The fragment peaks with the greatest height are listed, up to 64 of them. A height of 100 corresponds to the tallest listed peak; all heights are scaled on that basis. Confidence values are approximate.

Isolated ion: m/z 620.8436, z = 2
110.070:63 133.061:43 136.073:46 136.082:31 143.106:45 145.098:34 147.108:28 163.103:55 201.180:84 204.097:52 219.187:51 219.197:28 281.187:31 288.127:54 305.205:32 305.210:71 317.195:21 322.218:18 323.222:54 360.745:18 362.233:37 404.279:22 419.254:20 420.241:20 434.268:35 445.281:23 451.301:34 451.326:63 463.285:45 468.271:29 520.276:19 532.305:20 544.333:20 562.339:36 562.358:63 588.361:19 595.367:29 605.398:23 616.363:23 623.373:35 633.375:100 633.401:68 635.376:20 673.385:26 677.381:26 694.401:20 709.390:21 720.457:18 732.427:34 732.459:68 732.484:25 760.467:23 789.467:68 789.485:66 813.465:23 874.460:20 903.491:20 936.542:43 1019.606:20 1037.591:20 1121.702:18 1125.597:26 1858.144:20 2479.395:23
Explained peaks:
133.061  y1
204.097  y2
362.233  b1
463.285  b2
562.358  b3
633.375  b4
732.459  b5
789.485  b6
936.542  b7
1037.591  b8
544.333  b3-H2O
305.210  whole tag
Assignment: [iTRAQ8plex]-GTVAVGFTAN, probability 0.99
Molecular formula: C48[13C]7H89N14[15N]O17 | Precursor mass error: -3.2 ppm | Explained intensity: 27% | Backbone bonds with an ion: 9 of 9 | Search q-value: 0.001 | Termini: one end was not made by the enzyme

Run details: Sample source (organism): Arachis hypogaea. Enzymatic digestion was performed using trypsin. MS/MS acquired on TripleTOF 5600.